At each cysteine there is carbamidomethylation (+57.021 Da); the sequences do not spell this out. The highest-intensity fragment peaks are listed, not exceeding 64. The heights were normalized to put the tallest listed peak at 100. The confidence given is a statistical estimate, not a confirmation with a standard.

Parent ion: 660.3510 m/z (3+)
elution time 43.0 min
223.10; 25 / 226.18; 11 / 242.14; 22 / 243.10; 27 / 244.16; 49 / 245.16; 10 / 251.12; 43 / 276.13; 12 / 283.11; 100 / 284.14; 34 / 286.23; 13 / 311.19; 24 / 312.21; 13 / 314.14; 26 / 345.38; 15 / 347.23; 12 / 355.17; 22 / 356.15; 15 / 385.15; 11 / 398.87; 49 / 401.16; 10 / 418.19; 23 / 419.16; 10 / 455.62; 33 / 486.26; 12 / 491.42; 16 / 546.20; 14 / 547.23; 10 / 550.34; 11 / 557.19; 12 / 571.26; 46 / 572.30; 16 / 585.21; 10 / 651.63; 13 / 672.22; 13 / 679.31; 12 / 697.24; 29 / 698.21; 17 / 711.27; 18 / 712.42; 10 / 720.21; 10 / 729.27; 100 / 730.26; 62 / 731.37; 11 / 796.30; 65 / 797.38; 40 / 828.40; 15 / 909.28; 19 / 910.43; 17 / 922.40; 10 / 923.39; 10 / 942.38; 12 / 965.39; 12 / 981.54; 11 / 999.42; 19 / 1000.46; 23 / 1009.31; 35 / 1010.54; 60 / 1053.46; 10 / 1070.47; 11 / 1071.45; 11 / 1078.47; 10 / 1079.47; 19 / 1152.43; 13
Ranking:
- HLPDSFVIAGNVGTPEAVR (high)
PTMs: none | Calculated monoisotopic mass: 1978.0272 Da | Precursor mass error: +2.0 ppm | Bonds covered: 10 of 18 | Source protein: GMP reductase (guaC, O05269) | Protein's organism: Bacillus subtilis | Neutral mass: 1978.031 Da
Peak annotations:
- y5, 571.26
- y5^2, 286.23
- y6 +T, 672.22
- y7 +G, 729.27
- y8 +V, 828.40
- y9 +N, 942.38
- y10 +G, 999.42
- y11 +A, 1070.47
- b2 +HL, 251.12
- b6, 697.24
- b7 +V, 796.30
- b7^2, 398.87
- b8^2 +I, 455.62
- y7-H2O, 711.27
- y11-NH3, 1053.46
- a2, 223.10
- y5+i, 572.30
- b6+i, 698.21
- y7-H2O+i, 712.42
- b7+i, 797.38

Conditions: The origin of the sample is Bacillus subtilis subsp. subtilis NCIB 3610 = ATCC 6051 = DSM 10. Protein cleavage by trypsin. The experiment used HCD for fragmentation. Fragment masses are of low resolution, good to about 0.5 m/z.